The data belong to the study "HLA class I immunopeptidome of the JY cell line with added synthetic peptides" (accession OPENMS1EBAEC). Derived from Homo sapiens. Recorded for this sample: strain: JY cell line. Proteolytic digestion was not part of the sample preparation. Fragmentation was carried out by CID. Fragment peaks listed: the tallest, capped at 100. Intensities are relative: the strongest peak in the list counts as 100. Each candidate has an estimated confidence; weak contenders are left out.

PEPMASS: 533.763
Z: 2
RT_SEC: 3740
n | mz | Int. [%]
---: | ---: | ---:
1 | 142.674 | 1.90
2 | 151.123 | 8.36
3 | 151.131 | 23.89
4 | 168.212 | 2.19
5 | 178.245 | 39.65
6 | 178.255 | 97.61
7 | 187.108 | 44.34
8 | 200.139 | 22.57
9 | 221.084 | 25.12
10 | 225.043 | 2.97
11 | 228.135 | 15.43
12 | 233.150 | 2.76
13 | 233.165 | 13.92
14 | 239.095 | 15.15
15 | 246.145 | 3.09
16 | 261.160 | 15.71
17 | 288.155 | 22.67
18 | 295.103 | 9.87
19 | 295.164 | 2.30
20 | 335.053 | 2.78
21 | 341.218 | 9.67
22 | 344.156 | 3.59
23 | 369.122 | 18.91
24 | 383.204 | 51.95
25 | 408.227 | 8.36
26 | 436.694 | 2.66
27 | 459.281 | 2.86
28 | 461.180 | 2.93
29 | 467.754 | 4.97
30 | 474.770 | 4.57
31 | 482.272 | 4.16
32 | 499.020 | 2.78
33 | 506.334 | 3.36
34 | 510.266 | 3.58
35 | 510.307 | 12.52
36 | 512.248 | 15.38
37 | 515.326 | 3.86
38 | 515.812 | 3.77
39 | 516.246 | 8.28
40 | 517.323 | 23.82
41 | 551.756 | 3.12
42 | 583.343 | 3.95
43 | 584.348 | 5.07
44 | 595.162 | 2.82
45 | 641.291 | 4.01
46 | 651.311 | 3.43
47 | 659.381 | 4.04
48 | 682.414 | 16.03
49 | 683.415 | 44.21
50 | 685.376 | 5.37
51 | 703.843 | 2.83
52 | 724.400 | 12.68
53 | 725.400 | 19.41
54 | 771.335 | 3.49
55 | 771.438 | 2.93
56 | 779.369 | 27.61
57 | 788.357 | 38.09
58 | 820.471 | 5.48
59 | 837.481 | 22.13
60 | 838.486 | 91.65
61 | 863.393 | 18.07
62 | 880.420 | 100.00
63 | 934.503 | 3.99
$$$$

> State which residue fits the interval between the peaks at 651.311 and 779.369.
For a gap of 128.058, the match is glutamine (Q), with residue mass 128.059.

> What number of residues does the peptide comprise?
It contains 9 residues.

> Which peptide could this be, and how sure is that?
- FLFENQTPA [99%]

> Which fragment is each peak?
880.420 [b7+], 187.108 [y2+], 788.357 [y7-H2O+], 779.369 [b6+], 288.155 [y3+], 863.393 [b7-NH3+], 261.160 [b2+], 512.248 [y5-H2O+], 233.165 [a2+], 408.227 [b3+], 641.291 [y6-H2O+], 344.156 [internal NQT], 651.311 [b5+]
Probably co-isolated: NIIELVHQV, 2+, precursor 532.81. Ions: 228.135 [b2+], 246.145 [y2+], 341.218 [b3+], 383.204 [y3+], 482.272 [y4+], 583.343 [b5+], 682.414 [b6+], 724.400 [y6+], 837.481 [y7+]